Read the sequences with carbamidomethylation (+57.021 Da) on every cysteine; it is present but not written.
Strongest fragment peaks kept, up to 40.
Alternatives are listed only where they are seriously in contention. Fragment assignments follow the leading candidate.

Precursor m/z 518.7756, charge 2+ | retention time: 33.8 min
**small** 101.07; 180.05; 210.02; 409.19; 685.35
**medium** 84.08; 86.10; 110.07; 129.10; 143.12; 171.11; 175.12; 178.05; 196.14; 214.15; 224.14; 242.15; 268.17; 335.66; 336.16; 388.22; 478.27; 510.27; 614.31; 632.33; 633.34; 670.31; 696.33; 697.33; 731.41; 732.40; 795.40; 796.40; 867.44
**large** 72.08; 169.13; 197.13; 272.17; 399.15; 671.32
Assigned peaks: 175.12 [y1], 409.19 [y3], 696.33 [y6], 795.40 [y7], 242.15 [b2], 632.33 [y6-CH4SO], 731.41 [y7-CH4SO], 224.14 [b2-H2O], 101.07 [a1], 214.15 [a2], 72.08 [immonium V], 86.10 [immonium L/I]
ID: QLVSTVSM[Oxidation]R [80%]; or AVPVPEGDPR [10%]

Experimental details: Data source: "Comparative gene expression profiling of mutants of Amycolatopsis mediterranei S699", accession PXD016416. Sample from Amycolatopsis mediterranei S699. The sample: material: cells. The proteins were cleaved with trypsin. Data acquired on Q Exactive.